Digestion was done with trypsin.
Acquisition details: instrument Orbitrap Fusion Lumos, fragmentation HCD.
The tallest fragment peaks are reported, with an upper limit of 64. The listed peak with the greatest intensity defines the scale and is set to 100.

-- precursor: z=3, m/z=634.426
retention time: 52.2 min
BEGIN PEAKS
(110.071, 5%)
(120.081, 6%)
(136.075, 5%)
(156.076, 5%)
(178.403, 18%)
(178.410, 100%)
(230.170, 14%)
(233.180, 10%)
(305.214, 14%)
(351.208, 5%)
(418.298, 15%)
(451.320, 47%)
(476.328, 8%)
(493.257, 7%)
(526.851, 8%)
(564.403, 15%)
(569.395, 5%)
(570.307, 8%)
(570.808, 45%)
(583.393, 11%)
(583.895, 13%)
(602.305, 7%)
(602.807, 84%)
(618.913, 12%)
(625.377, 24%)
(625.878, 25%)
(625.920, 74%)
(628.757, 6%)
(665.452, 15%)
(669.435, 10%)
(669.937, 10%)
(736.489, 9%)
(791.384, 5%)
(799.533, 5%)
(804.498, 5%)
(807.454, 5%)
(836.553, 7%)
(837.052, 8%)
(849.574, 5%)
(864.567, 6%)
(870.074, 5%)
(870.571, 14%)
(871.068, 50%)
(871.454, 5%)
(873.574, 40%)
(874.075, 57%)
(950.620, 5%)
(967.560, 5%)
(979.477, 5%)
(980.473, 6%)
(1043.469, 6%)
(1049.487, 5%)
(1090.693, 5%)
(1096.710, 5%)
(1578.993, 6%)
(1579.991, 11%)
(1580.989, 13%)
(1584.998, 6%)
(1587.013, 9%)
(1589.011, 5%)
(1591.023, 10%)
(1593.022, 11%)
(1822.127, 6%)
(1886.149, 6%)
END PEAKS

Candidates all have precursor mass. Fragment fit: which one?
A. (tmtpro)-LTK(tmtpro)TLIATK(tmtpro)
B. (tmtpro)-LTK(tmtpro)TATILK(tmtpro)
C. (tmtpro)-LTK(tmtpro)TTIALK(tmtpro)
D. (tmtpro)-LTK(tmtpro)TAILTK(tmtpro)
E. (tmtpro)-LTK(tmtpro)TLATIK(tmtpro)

E

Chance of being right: 0.99
What each peak is: 451.320 is y1, 665.452 is y3, 564.403 is y2, 418.298 is b1, 305.214 is cleaved tag, 583.895 is b5²⁺ iso1, 618.913 is b6²⁺, 583.393 is b5²⁺, 669.937 is b7²⁺ iso1, 669.435 is b7²⁺, 736.489 is y4, 526.851 is b4²⁺, 476.328 is b3²⁺, 849.574 is y5, 950.620 is y6